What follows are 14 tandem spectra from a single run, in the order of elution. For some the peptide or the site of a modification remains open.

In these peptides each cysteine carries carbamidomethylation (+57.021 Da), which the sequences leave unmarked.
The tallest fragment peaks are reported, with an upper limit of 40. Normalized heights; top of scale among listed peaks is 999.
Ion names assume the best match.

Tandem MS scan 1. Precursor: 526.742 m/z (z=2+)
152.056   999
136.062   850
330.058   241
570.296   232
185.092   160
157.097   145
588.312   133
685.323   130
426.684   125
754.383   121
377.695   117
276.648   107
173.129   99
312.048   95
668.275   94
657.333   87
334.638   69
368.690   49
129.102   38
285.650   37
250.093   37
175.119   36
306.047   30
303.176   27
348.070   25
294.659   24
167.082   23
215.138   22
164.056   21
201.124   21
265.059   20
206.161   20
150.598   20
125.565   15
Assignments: -
Candidate: none found
Neutral mass: 1051.469 Da

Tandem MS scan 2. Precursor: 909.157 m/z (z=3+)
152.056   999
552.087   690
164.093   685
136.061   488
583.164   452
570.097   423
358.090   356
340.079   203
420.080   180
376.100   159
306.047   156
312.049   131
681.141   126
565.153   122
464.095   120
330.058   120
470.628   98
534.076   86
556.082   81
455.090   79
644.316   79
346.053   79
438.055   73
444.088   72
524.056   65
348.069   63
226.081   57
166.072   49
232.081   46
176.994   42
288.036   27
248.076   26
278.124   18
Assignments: -
Candidate: unassigned
Neutral mass: 2724.449 Da

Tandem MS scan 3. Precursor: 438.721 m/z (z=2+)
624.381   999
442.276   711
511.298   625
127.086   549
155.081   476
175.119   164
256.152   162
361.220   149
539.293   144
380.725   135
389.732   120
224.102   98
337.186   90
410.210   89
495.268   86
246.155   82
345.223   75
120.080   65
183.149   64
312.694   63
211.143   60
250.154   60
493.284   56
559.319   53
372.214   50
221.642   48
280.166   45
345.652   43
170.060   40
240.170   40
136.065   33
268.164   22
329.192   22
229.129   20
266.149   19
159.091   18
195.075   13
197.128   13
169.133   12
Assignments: -
Candidate: unknown
Neutral mass: 875.427 Da

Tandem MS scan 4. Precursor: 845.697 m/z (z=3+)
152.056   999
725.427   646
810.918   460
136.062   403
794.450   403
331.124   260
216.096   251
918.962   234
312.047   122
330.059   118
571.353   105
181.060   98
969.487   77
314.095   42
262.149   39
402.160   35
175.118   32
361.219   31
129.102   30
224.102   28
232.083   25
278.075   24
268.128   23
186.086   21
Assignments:
- y1, 175.118
- b2, 216.096
- y2, 262.149
- b3-NH3, 314.095
- b3, 331.124
- y3, 361.219
- b4, 402.160
- y5, 571.353
- y7, 725.427
- y8-H3PO4, 794.450
- y16-H3PO4++, 810.918
Candidate: SQDATFS[Phospho]PGSEQAEKS[Phospho]PGPIVSR (70%); alternatively SQDAT[Phospho]FSPGSEQAEKS[Phospho]PGPIVSR (15%)
Taxon: Homo sapiens | Neutral mass: 2534.069 Da

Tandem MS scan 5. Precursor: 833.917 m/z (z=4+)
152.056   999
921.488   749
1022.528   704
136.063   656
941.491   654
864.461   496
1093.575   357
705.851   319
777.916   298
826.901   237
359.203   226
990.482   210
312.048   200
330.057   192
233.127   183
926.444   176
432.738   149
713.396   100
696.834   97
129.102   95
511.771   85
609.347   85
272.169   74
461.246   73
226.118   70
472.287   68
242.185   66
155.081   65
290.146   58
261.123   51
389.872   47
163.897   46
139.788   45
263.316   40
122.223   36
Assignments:
- int. GP, 155.081
- int. PAG, 226.118
- int. PY-CO, 233.127
- b2, 242.185
- int. PY, 261.123
- y2, 272.169
- y3, 359.203
- y8++, 432.738
- y9++, 461.246
- y4, 472.287
- y10++, 511.771
- y5, 609.347
- b12-H2O++, 696.834
- b12++, 705.851
- b13-H3PO4++, 713.396
- b14-H3PO4++, 777.916
- b14++, 826.901
- y8, 864.461
- y9, 921.488
- b16++, 926.444
- b18-H3PO4++, 941.491
- b18++, 990.482
- y10, 1022.528
- y11, 1093.575
Candidate: KLS[Phospho]LQERPAGSYLEAQAGPYATGPASHISPR (45%); alternatively KLSLQERPAGS[Phospho]YLEAQAGPYATGPASHISPR (40%)
Taxon: Homo sapiens | Neutral mass: 3331.639 Da

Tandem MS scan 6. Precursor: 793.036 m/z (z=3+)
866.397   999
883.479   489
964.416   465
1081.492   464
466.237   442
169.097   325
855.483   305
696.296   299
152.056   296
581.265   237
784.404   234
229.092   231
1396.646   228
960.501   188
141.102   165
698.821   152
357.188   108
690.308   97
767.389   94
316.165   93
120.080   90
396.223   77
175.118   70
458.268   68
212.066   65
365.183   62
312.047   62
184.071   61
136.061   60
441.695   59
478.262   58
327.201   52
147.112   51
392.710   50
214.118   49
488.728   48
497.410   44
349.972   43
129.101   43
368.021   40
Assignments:
- imm F, 120.080
- int. PA-CO, 141.102
- int. PA, 169.097
- y1, 175.118
- int. PAF, 316.165
- b6-H3PO4++, 357.188
- b7-H3PO4++, 392.710
- b7++, 441.695
- y4, 466.237
- y9-H2O++, 488.728
- y5, 581.265
- y13-NH3++, 690.308
- y6, 696.296
- y13++, 698.821
- b7-H3PO4, 784.404
- y8, 866.397
- b8-H3PO4, 883.479
- b8-NH3, 964.416
- y10, 1081.492
- y13, 1396.646
Candidate: QRPYS[Phospho]VAVPAFSQGLDDYGAR (90%)
Molecular formula: C102H154N29O35P | Theoretical neutral mass: 2376.0900 Da | Taxon: Homo sapiens | Neutral mass: 2376.086 Da

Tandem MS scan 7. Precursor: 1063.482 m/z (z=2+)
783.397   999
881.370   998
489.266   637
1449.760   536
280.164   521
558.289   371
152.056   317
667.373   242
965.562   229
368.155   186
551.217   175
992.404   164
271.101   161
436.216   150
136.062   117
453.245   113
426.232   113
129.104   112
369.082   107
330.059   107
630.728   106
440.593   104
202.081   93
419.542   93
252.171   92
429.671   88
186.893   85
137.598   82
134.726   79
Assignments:
- y1-H2O, 129.104
- b2, 202.081
- b3-H3PO4, 271.101
- b4-H3PO4, 368.155
- b3, 369.082
- int. PSIQ, 426.232
- y5, 489.266
- y6-H3PO4, 558.289
- int. PSIQLQ, 667.373
- y8-H3PO4, 783.397
- y8, 881.370
- y9-NH3, 992.404
- y14-H3PO4, 1449.760
Candidate: SNS[Phospho]PLPSIQLQPQS[Phospho]PSASK (85%); alternatively none of these (15%)
Molecular formula: C84H142N24O36P2 | Theoretical neutral mass: 2124.9494 Da | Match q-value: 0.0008 | Taxon: Homo sapiens | Neutral mass: 2124.949 Da

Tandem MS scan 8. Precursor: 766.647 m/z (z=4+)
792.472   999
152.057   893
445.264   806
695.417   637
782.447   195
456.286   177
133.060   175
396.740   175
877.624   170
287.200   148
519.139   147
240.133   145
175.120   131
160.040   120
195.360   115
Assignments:
- y1, 175.120
- b3-H2O, 240.133
- y8++, 396.740
- y9++, 445.264
- y4, 456.286
- y7, 695.417
- y8, 792.472
Candidate: LSGINEIPRPFS[Phospho]PPVTSNTSPPPAAPLAR (25%); alternatively LS[Phospho]GINEIPRPFSPPVTSNTSPPPAAPLAR (20%); alternatively LSGINEIPRPFSPPVTSNTS[Phospho]PPPAAPLAR (5%); alternatively none of these (50%)
Neutral mass: 3062.559 Da

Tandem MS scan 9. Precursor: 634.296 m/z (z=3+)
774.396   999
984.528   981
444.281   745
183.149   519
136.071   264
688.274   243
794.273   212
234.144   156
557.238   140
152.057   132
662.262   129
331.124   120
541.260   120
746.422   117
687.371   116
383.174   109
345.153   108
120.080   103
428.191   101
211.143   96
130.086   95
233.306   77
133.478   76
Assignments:
- imm F, 120.080
- y1-NH3, 130.086
- int. LP-CO, 183.149
- int. LP, 211.143
- y2, 234.144
- int. SNE, 331.124
- y4, 444.281
- int. PISNE, 541.260
- y6, 687.371
- y7, 774.396
- y9, 984.528
Candidate: ETS[Phospho]FQMLPISNEPISK (55%); alternatively ET[Phospho]SFQMLPISNEPISK (35%)
Taxon: Homo sapiens | Neutral mass: 1899.866 Da

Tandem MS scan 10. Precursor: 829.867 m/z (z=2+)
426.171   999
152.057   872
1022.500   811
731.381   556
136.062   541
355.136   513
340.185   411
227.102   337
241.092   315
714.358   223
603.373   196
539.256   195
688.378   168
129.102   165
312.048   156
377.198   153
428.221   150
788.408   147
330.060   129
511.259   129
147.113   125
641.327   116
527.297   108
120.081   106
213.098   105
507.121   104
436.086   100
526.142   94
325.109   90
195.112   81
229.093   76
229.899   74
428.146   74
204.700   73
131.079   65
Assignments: -
Candidate: no peptide assigned
Neutral mass: 1657.719 Da

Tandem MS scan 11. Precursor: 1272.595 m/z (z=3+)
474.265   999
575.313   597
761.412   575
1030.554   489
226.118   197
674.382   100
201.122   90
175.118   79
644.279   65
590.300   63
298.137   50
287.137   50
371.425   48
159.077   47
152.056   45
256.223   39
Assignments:
- int. SA, 159.077
- y1, 175.118
- a2, 201.122
- int. PQ, 226.118
- int. SAQ, 287.137
- b3-H2O, 298.137
- y4, 474.265
- y5, 575.313
- y6, 674.382
- y7, 761.412
- y10, 1030.554
Candidate: DISAQEGASPASLMAMGTTSPQLSLSSS[Phospho]PTASVTPTTR (40%); alternatively DISAQEGASPASLMAMGTTSPQLSLS[Phospho]SSPTASVTPTTR (5%); alternatively DISAQEGASPASLMAMGTTSPQLSLSS[Phospho]SPTASVTPTTR (5%); alternatively none of these (50%)
Neutral mass: 3814.763 Da

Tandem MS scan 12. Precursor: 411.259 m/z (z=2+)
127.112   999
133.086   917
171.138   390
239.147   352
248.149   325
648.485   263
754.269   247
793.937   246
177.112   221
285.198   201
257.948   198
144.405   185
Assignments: -
Candidate: no peptide assigned
Neutral mass: 820.503 Da

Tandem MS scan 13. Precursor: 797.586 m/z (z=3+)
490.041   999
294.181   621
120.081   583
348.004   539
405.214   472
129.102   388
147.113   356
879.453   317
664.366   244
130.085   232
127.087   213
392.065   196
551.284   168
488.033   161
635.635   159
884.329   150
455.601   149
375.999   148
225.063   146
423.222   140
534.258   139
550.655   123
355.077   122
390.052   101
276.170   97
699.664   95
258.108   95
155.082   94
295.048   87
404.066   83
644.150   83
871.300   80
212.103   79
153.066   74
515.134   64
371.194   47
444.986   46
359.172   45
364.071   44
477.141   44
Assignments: -
Candidate: not identified
Neutral mass: 2389.736 Da

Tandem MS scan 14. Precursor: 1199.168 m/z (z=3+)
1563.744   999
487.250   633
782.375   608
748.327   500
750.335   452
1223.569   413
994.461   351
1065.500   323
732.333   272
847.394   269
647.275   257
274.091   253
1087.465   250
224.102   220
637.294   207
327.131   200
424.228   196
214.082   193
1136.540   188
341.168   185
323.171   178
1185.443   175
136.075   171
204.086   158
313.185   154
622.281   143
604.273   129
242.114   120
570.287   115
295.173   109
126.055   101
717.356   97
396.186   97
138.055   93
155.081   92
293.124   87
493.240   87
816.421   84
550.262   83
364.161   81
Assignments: -
Candidate: no reliable match
Neutral mass: 3594.482 Da

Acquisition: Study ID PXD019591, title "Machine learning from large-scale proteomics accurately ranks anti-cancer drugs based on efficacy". The analysed material came from Homo sapiens. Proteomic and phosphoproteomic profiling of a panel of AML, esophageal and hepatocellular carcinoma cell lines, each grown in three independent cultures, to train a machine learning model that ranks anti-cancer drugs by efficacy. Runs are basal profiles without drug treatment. The sample: material: cancer cell line. Protease for the digest: trypsin. Instrument = Q Exactive Plus.